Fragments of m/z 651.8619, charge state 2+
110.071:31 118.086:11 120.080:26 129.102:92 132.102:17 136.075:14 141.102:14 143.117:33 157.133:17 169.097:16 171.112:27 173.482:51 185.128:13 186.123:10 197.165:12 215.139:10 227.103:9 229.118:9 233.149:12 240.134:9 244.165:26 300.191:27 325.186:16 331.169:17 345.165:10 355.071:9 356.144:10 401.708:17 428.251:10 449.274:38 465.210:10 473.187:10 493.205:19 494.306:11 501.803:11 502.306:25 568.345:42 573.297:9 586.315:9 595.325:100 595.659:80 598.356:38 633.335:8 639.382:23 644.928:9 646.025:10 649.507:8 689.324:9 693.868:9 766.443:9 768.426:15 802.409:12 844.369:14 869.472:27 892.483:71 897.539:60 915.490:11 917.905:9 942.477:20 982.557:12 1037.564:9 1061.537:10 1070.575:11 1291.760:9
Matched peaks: nothing assigned
Proposed sequence: unassigned
Measured neutral mass: 1301.709 Da

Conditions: The sample was prepared from Homo sapiens. Experimental condition: run type: fraction series; strain: SK-N-MC expressing HLA-A*02:01; material: cells; health: Ewing sarcoma; treatment: interferon gamma; dose: 100 IU/mL; time: 24 h; extract: HLA class I peptides (bb7.2 immunoprecipitation); fraction: 1. There was no protease digestion in this experiment. Instrument = Orbitrap Fusion; fragmentation = HCD.